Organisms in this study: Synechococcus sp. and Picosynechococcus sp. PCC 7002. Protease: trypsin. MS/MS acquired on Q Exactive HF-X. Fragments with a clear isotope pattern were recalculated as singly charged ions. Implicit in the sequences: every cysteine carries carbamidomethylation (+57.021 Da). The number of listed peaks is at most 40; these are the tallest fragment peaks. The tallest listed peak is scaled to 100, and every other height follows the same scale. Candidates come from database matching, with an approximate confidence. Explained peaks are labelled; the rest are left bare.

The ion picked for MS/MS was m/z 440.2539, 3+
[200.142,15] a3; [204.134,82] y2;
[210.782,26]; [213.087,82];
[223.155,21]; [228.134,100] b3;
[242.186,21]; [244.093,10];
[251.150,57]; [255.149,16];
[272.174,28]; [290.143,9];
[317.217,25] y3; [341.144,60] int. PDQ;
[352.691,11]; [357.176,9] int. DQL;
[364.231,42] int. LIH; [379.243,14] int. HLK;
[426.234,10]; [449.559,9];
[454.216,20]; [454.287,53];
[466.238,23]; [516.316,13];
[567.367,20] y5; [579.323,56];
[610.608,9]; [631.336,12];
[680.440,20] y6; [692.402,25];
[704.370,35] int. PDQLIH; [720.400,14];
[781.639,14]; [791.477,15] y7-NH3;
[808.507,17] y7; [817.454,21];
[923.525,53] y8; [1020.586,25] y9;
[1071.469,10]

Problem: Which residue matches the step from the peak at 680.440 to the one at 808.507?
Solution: The gap equals 128.067 and corresponds to glutamine (Q), which has a residue mass of 128.059.

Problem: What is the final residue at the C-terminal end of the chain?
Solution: Glycine, symbol G.

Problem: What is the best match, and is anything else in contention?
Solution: GAVAPDQLIHLKG, 0.99